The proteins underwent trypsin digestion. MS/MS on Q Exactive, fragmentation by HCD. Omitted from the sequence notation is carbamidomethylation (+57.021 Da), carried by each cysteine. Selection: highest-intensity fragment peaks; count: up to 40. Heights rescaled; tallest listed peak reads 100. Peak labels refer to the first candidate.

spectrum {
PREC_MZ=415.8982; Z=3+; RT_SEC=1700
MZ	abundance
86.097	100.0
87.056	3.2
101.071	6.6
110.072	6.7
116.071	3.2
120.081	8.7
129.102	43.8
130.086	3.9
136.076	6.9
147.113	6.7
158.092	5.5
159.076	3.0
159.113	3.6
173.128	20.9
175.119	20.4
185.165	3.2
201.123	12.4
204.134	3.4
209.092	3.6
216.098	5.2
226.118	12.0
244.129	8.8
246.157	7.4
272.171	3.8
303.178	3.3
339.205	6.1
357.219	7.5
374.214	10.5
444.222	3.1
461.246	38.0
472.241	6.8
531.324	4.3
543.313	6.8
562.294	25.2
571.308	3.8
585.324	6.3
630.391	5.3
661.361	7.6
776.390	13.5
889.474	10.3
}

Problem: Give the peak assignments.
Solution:
y1+ +R	175.119
y2+ +A	246.157
y3+ +Q	374.214
y4+ +S	461.246
y5+ +T	562.294
y6+ +V	661.361
y7+ +D	776.390
y8+ +L	889.474
b5+	585.324
y1-NH3+	158.092
y4-NH3+	444.222
b3-H2O+	339.205
a2+	201.123
SQ internal	216.098
DK internal	244.129
DKLD internal	472.241
imm L/I	86.097
imm Q	101.071

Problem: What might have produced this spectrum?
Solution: IDKLDVTSQAR
Match probability: 99%